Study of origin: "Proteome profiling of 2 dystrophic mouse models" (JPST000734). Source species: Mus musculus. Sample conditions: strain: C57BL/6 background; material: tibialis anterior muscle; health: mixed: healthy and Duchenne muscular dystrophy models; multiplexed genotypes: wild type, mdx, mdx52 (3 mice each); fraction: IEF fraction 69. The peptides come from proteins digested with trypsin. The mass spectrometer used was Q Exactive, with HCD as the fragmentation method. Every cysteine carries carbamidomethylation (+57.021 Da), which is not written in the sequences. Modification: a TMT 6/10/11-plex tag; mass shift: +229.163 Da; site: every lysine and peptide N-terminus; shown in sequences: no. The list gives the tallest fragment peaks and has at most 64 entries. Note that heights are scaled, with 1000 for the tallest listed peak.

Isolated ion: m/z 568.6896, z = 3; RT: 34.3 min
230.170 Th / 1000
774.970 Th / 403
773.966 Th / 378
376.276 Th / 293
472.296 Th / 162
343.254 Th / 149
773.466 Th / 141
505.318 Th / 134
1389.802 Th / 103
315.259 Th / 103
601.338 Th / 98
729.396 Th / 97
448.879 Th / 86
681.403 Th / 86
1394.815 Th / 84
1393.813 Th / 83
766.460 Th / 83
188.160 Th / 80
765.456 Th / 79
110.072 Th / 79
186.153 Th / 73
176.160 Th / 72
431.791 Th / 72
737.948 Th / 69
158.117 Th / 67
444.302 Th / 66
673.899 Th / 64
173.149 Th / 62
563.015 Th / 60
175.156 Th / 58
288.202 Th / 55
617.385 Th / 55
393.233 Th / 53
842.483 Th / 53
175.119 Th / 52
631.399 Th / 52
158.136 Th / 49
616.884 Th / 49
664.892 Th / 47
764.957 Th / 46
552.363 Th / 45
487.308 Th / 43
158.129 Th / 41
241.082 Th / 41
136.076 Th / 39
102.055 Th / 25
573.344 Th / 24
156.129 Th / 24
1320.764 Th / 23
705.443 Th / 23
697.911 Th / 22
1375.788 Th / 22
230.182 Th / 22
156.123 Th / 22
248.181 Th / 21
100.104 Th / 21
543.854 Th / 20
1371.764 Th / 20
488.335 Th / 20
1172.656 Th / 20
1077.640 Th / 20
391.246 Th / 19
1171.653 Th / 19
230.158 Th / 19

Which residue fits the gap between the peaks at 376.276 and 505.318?
Measured gap 129.042 versus residue mass 129.043: a match to glutamate (E).

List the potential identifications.
LEEQLKEK
Probability: 99%

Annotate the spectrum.
y1	376.276
y2	505.318
y3(2+)	431.791
y4(2+)	488.335
y5(2+)	552.363
y6(2+)	616.884
y7(2+)	681.403
b1	343.254
b2	472.296
b3	601.338
b4	729.396
b5	842.483
b7(2+)	664.892
y2-H2O	487.308
y5-NH3(2+)	543.854
a1	315.259
a2	444.302
a3	573.344
precursor-NH3(3+)	563.015
imm. E	102.055
whole tag	230.170
y6(2+) 13C	617.385

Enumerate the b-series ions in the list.
b1, b2, b3, b4, b5 and b7.

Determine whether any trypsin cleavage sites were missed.
The missed-cleavage count is 1, with no cut after K6.